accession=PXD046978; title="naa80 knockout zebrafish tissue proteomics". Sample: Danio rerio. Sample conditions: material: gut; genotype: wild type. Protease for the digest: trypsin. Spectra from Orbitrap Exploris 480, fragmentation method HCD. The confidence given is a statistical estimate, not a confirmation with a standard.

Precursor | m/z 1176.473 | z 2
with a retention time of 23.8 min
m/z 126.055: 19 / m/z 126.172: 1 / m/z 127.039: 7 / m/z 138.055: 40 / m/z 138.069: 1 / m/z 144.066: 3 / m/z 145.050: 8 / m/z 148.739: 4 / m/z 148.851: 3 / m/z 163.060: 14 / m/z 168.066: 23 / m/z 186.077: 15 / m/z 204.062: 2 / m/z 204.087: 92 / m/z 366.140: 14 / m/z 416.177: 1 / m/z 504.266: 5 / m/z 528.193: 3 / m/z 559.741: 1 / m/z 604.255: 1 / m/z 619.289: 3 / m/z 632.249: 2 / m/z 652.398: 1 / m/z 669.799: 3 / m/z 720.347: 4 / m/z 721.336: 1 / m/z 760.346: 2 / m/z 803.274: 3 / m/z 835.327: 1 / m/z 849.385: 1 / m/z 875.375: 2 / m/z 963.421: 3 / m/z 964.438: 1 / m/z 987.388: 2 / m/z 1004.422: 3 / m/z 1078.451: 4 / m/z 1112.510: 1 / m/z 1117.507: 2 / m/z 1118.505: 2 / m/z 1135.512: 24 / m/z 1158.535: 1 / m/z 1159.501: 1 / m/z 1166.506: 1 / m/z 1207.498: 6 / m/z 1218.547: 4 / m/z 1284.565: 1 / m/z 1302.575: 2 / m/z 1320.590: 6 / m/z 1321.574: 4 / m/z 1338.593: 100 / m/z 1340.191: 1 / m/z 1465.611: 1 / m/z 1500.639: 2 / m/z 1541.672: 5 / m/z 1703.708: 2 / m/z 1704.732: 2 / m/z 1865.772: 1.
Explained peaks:
y4: 504.266
y5 +D: 619.289
y6 +T: 720.347
y7 +E: 849.385
y8 +N: 963.421
b4: 416.177
b6 +TD: 632.249
b7 +K: 760.346
b8 +D: 875.375
b9 +E: 1004.422
b9-NH3: 987.388
a6: 604.255
oxonium HexNAc fragment: 138.055
oxonium HexNAc fragment: 144.066
oxonium HexNAc-2H2O: 168.066
oxonium HexNAc-H2O: 186.077
oxonium HexNAc: 204.087
oxonium HexHexNAc: 366.140
oxonium Hex2HexNAc: 528.193
Y1++: 669.799
Y0: 1135.512
Y1: 1338.593
Y2: 1541.672
Y3: 1703.708
Y4: 1865.772
Candidates: {"ATN[Glycan:HexNAc2Hex5]ETDKDEL": 0.90}
Modifications: an N-glycan of composition HexNAc2Hex5 on N3 | Cleavages seen: 8 of 9 | Neutral mass: 2350.931 Da